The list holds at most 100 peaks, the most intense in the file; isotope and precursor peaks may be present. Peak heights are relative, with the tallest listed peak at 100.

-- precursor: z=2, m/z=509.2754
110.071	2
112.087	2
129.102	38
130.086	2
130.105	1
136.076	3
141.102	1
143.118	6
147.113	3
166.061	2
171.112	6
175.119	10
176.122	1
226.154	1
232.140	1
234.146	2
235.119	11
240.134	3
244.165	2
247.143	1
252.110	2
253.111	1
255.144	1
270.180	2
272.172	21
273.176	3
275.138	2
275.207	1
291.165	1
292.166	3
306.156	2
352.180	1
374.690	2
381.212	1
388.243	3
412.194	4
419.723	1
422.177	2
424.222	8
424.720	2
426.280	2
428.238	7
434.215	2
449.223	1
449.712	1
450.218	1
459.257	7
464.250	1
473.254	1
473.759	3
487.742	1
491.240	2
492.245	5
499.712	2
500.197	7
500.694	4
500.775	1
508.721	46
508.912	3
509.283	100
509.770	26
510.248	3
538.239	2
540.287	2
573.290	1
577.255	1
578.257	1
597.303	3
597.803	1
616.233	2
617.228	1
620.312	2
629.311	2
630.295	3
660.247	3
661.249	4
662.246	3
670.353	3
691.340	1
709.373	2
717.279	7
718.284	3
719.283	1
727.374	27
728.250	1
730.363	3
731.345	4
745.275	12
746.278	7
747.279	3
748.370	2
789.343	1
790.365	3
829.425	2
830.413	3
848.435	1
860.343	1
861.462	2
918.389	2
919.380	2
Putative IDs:
1. AVVTGSDGRR	0.98
Mods: none
Chemical formula: C40H72N16O15
Monoisotopic mass: 1016.5363 Da
Mass error: -0.1 ppm
Intensity explained: 12%
Bond coverage: 5 of 9
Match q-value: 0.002
Protein: HlyC/CorC family transporter (Amuc_0555, B2UP23)
Organism: Akkermansia muciniphila
Observed mass: 1016.536 Da
Order not fixed by the main ion series: T4-D7, G8-R9
Fragment annotation: 175.119 [y1] | 388.243 [y3] | 748.370 [y7] | 374.690 [y7^2] | 424.222 [y8^2] | 473.759 [y9^2] | 171.112 [b2] | 270.180 [b3] | 629.311 [y6-H2O] | 630.295 [y6-NH3] | 730.363 [y7-H2O] | 731.345 [y7-NH3] | 829.425 [y8-H2O] | 830.413 [y8-NH3] | 143.118 [a2] | 112.087 [imm. R-NH3] | 176.122 [y1+i] | 424.720 [y8^2+i]

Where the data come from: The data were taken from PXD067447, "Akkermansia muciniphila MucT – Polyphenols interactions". This sample is of Akkermansia muciniphila ATCC BAA-835 origin. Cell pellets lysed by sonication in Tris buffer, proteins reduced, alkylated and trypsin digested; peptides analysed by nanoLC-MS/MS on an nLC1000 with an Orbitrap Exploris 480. Proteolytic enzyme: trypsin. Recorded with HCD fragmentation (instrument: Orbitrap Exploris 480).